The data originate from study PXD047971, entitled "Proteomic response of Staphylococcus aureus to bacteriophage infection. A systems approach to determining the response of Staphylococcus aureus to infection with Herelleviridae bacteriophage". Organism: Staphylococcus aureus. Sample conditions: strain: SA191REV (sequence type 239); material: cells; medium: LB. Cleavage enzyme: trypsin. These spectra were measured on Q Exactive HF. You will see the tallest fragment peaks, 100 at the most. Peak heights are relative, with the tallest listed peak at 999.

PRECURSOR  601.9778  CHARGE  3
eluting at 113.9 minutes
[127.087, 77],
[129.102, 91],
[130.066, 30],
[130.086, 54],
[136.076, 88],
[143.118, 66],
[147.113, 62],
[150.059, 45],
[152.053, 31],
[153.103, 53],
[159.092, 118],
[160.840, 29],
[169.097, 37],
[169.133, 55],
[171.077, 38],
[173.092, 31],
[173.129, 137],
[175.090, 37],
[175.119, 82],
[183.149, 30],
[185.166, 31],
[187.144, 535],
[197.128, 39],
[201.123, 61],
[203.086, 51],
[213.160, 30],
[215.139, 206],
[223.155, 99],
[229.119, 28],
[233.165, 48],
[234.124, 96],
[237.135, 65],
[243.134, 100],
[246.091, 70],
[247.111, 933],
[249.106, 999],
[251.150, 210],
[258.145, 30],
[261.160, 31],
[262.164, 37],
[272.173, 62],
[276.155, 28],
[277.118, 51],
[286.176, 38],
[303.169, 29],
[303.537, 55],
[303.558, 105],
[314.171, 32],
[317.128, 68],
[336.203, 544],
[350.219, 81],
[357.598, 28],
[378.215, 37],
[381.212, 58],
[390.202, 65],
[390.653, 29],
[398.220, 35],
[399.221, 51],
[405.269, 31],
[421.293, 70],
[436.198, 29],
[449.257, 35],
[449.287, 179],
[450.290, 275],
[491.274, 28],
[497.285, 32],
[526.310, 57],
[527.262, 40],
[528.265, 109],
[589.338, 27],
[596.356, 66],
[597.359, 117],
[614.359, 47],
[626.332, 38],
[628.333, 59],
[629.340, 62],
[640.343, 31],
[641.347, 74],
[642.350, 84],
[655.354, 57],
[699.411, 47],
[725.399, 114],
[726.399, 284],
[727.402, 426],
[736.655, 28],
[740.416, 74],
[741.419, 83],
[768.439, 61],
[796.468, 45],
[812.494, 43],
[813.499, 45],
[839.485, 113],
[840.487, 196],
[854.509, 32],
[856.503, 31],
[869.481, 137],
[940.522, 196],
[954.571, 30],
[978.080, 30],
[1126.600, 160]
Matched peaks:
mz,ion
175.119,y1
526.310,y4
655.354,y5
768.439,y6
869.481,y7
940.522,y8
1126.600,y9
215.139,b2
286.176,b3
628.333,y10-H2O++
197.128,b2-H2O
187.144,a2
159.092,W immonium
Putative peptide: TLAMNFWATIEHTLR, almost certain, 99%
Elemental formula: C82H126N22O22S | Monoisotopic mass: 1802.9138 Da | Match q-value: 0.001 | Neutral mass: 1802.912 Da | Order not shown by the fragments: T1-L2, M4-F6, H12-L14